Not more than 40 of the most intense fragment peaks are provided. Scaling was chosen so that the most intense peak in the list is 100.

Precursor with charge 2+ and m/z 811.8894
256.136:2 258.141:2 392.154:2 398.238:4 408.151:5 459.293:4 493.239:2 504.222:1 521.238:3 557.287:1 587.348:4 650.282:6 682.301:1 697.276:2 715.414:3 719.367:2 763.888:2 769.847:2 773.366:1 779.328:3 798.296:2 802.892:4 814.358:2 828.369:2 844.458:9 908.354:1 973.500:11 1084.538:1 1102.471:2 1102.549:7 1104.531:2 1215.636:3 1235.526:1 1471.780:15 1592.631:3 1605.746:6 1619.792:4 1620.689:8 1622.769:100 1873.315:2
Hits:
- C[Trioxidation]KQLEEEQQALQK [very likely, 90%]
Formula: C65H111N19O27S; Precursor error: +1.5 ppm; Explained intensity: 78%; Organism: Mus musculus; Precursor neutral mass: 1621.764 Da; Order taken from the database: K2-Q3, L11-K13
Interpreted peaks:
258.14 y2-NH3
408.15 b3
459.29 y4
504.22 b4-NH3
521.24 b4
587.35 y5
650.28 b5
715.41 y6
779.33 b6
802.89 precursor-H2O²⁺
844.46 y7
908.35 b7
973.50 y8
1084.54 y9-H2O
1102.55 y9
1215.64 y10
1235.53 b10
1471.78 y12
1622.77 precursor

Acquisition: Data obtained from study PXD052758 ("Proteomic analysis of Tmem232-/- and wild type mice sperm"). Sample from Mus musculus. The sample: material: sperm from caudal epididymis; time: 8 weeks old; multiplexed genotypes: Tmem232 knockout and wild type. Proteolytic enzyme: trypsin. Which instrument? timsTOF Pro. Peaks come from MaxQuant's processed lists, in which most multiply charged fragments are given as 1+.